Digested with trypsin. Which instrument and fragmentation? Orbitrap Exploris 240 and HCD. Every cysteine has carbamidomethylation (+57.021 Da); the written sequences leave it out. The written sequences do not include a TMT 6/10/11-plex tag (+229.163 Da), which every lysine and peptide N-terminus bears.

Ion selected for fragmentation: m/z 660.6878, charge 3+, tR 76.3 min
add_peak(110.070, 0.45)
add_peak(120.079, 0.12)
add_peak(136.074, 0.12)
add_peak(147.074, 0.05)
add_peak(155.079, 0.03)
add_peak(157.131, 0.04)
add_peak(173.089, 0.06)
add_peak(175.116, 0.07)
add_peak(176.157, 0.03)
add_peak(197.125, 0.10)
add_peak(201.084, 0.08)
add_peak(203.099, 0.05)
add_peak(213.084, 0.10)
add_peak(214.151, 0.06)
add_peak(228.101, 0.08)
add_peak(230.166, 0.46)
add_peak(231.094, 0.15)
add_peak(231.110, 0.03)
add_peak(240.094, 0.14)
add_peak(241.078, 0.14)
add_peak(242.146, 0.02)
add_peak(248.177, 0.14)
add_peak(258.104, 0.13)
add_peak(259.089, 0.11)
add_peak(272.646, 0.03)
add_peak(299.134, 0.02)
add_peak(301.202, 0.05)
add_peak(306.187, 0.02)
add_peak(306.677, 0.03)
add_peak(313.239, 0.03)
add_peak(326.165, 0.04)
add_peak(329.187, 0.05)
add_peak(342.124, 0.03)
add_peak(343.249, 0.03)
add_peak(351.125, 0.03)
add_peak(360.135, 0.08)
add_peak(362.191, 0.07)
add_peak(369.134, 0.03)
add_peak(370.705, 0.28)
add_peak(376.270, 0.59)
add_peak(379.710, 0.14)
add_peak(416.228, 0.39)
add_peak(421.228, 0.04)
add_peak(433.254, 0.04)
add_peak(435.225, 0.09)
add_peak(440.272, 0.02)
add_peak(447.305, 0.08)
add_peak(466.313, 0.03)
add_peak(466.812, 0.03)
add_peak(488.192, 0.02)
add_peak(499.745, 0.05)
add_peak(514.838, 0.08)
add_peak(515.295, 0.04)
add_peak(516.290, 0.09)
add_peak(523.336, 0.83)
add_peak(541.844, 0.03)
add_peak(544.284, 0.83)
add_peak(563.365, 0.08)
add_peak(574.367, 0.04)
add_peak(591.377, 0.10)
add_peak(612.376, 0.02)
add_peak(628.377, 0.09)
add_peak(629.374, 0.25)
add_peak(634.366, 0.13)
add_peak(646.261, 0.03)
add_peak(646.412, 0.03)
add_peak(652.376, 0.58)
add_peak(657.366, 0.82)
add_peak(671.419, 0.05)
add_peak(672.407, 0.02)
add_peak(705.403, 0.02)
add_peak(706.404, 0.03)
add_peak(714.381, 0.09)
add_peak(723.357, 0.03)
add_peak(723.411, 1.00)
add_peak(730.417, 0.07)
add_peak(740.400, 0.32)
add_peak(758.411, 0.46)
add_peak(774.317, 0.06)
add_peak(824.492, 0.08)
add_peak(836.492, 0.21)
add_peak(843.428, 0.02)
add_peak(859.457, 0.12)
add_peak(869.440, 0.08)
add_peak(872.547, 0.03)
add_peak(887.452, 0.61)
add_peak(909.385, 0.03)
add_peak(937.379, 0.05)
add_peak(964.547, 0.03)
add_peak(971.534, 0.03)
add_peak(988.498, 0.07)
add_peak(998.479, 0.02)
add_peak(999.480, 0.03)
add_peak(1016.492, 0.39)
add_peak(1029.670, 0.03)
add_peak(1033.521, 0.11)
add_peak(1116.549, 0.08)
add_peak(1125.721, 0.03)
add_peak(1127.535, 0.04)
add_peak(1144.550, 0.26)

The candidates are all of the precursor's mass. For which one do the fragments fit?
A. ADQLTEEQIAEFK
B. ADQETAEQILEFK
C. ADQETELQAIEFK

Choice A (ADQLTEEQIAEFK). Counting the matched b and y ions gives 13 for A, 6 for B and 9 for C.

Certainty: 99%
Peak identities: 120.079: Imm-F | 173.089: AE-CO internal | 201.084: AE internal | 203.099: TE-CO internal | 213.084: TE-H2O internal | 214.151: QL-CO internal | 230.166: intact tag | 231.094: TE internal | 240.094: EQ-H2O internal | 241.078: EE-H2O internal | 242.146: QL internal | 258.104: EQ internal | 259.089: EE internal | 301.202: b1 | 342.124: TEE-H2O internal | 360.135: TEE internal | 376.270: y1 | 416.228: b2 | 488.192: TEEQ internal | 516.290: a3 | 523.336: y2 | 544.284: b3 | 629.374: a4 | 634.366: y3-H2O | 652.376: y3 | 657.366: b4 | 705.403: y4-H2O | 723.411: y4 | 730.417: a5 | 740.400: b5-H2O | 758.411: b5 | 836.492: y5 | 859.457: a6 | 869.440: b6-H2O | 887.452: b6 | 964.547: y6 | 988.498: a7 | 998.479: b7-H2O | 999.480: b7-H2O iso1 | 1016.492: b7 | 1116.549: a8 | 1144.550: b8